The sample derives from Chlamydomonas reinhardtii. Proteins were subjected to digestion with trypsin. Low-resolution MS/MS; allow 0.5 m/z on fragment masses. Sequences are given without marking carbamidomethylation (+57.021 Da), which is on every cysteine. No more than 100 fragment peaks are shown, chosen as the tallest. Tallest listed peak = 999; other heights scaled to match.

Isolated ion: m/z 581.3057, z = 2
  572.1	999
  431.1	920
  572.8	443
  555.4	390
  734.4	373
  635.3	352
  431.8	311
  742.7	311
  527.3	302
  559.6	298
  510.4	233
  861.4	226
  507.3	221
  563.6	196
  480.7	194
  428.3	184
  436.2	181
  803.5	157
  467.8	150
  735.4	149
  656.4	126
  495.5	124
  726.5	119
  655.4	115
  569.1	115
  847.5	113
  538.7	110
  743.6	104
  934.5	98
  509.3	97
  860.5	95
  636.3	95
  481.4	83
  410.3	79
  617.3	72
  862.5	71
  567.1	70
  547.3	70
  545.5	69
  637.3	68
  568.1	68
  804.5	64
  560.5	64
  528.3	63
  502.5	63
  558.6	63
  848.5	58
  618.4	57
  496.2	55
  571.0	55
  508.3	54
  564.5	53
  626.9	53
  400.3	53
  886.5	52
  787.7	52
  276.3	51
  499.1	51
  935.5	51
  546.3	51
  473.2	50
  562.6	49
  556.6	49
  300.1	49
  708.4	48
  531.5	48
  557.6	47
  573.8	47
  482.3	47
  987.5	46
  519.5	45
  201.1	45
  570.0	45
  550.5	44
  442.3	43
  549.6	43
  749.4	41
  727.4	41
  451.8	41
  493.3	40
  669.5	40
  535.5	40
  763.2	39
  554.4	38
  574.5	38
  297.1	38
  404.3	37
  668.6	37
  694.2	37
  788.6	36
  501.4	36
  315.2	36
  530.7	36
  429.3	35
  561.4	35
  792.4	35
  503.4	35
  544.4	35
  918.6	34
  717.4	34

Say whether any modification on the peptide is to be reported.
No, none.

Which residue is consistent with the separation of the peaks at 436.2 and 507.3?
The peaks are 71.1 apart, matching alanine (A) with residue mass 71.0.

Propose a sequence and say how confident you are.
AATALVQACTR [0.99]

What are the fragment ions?
y2 276.3
y3 436.2
y4 507.3
y5 635.3
y6 734.4
y7 847.5
y8 918.6
b4 315.2
b5 428.3
b6 527.3
b7 655.4
b8 726.5
b9 886.5
b10 987.5
y5-H2O 617.3
b4-H2O 297.1
b5-H2O 410.3
b6-H2O 509.3
b8-H2O 708.4
y9^2+ or b6-NH3 510.4
precursor-H2O^2+ 572.1
b5 isotope 429.3
y4 isotope 508.3
b6 isotope 528.3
y5 isotope 636.3
b8 isotope 727.4
y6 isotope 735.4
y7 isotope 848.5

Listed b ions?
b4, b5, b6, b7, b8, b9 and b10.

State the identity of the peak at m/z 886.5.
That's b9 at m/z 886.5, in other words the first 9 residues (AATALVQAC), charge 1+.

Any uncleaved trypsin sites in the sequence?
No missed cleavages.